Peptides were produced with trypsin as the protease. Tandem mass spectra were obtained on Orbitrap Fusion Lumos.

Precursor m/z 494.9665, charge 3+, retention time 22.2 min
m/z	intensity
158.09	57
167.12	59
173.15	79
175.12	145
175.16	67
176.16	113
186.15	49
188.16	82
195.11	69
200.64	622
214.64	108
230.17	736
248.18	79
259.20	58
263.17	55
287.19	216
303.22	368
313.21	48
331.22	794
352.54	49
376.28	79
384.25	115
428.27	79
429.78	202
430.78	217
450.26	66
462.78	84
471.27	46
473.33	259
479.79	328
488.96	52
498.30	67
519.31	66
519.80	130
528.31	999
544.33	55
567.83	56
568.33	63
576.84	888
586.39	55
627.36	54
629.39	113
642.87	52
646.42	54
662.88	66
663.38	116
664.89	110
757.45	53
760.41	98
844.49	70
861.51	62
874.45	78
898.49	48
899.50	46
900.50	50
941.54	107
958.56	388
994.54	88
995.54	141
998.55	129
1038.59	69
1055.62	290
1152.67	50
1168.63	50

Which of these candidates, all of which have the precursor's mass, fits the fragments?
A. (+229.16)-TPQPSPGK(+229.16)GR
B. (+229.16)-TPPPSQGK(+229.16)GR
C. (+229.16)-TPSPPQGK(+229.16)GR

(+229.16)-TPPPSQGK(+229.16)GR, candidate B. Ion types: b and y; matched: 8 for A, 11 for B and 8 for C.

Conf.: 0.99
Fragment annotation: 158.09 = y1-17, 167.12 = int PP-28, 175.12 = y1, 195.11 = int PP, 230.17 = intact tag, 303.22 = a1, 331.22 = b1, 352.54 = y8^3+, 428.27 = b2, 471.27 = y7-17^2+, 479.79 = y7^2+, 488.96 = p-18^3+, 519.31 = y8-18^2+, 519.80 = y8-17^2+, 528.31 = y8^2+, 567.83 = y9-18^2+, 568.33 = y9-17^2+, 576.84 = y9^2+, 629.39 = y4-17, 646.42 = y4, 757.45 = y5-17, 844.49 = y6-17, 861.51 = y6, 941.54 = y7-17, 958.56 = y7, 1038.59 = y8-17, 1055.62 = y8, 1152.67 = y9